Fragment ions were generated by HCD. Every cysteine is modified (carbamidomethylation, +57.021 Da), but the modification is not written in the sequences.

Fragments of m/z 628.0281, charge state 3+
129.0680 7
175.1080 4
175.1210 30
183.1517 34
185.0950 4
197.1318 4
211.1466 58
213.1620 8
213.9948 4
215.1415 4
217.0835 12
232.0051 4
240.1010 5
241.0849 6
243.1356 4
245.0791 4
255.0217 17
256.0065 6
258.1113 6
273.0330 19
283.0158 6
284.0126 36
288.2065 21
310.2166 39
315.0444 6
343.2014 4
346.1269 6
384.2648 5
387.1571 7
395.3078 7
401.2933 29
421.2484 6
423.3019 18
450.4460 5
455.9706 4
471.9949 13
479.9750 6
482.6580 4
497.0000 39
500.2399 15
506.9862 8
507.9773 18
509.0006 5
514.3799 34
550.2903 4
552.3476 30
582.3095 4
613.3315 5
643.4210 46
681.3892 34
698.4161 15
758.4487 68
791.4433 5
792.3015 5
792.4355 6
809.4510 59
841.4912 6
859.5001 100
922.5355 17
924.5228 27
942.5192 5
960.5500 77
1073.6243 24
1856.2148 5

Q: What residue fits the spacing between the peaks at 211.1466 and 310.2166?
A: The gap is 99.0700, which matches valine (V), residue mass 99.0684.

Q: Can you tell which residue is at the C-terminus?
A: Arginine, written R.

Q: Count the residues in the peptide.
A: The peptide is 16 residues long.

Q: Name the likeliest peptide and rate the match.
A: PLVLEEQLTTDEILIR, 99%

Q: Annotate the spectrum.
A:
y1	175.1210
y2	288.2065
y3	401.2933
y4	514.3799
y5	643.4210
y6	758.4487
y7	859.5001
y8	960.5500
y9	1073.6243
b2	211.1466
b3	310.2166
b4	423.3019
b5	552.3476
b6	681.3892
b7	809.4510
b8	922.5355
y3-NH3	384.2648
y7-H2O	841.4912
y7-H2O++	421.2484
b7-H2O	791.4433
a2	183.1517
a4	395.3078
int LT-H2O	197.1318
int LV	213.1620
int LT	215.1415
int TD	217.0835
int EQ-H2O	240.1010
int LE	243.1356
int DE	245.0791
int EQ	258.1113
int QLT	343.2014
int TDE	346.1269
int EEQ	387.1571
int LEEQ	500.2399

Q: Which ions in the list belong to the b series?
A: b2, b3, b4, b5, b6, b7 and b8.

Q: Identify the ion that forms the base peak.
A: The signal at m/z 859.5001 is annotated y7: the last 7 residues (TDEILIR), charge 1+.